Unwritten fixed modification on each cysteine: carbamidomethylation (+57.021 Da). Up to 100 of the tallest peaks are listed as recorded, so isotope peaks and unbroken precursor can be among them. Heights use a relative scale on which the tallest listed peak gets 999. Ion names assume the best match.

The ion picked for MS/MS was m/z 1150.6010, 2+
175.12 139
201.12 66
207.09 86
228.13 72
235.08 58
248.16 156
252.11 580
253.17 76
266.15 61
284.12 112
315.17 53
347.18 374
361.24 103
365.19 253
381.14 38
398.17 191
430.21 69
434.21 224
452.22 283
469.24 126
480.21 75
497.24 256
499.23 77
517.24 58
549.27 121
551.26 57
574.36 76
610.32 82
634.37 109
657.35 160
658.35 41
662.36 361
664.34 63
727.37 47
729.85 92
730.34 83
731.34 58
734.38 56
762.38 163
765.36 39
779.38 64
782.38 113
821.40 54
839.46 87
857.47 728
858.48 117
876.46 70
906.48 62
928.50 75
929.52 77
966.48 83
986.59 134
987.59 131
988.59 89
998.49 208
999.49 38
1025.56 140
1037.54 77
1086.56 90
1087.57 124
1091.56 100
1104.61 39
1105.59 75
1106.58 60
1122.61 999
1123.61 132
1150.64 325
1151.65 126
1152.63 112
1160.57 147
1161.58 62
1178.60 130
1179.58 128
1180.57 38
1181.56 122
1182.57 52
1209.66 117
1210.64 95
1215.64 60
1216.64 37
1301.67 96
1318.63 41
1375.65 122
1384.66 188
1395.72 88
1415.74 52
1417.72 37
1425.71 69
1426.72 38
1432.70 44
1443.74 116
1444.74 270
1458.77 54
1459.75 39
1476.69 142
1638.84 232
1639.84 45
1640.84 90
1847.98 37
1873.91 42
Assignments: 248.16 y2, 361.24 y3, 574.36 y5, 857.47 y8, 928.50 y9, 1025.56 y10, 1122.61 y11, 1209.66 y12, 1638.84 y16, 876.46 y17^2, 252.11 b2, 365.19 b3, 452.22 b4, 549.27 b5, 662.36 b6, 906.48 b8, 1091.56 b10, 1178.60 b11, 1443.74 b14, 839.46 y8-18, 1104.61 y11-18, 1105.59 y11-17, 235.08 b2-17, 347.18 b3-18, 434.21 b4-18, 1160.57 b11-18, 1425.71 b14-18, 762.38 b15-17^2, 634.37 a6, 1415.74 a14, 201.12 int(IS), 228.13 int(NI), 266.15 int(PPA), 284.12 int(PGE), 315.17 int(NIS), 398.17 int(PGEN), 430.21 int(PFGQ), 497.24 int(PGENV), 517.24 int(PFGQS), 610.32 int(PGENVL), 858.48 y8+i, 1123.61 y11+i, 1161.58 b11-18+i, 1426.72 b14-18+i, 1639.84 y16+i
Peptide: HNISPLPFGQSPPAPGENVLTK
ID confidence: very strong
Next best: none
Modifications: none | Theoretical neutral mass: 2299.1961 Da | Precursor error: -3.8 ppm | Intensity explained: 60% | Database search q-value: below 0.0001 | Source protein: Putative pdz and lim domain protein (G4VPH8) | Residues: 171-192 | Species: Schistosoma mansoni | Stretches of unproven order: H1-N2, P7-F8, G9-Q10, P15-E17, N18-V19, T21-K22

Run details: Sample origin: Schistosoma mansoni. Peptides were generated by digestion with trypsin.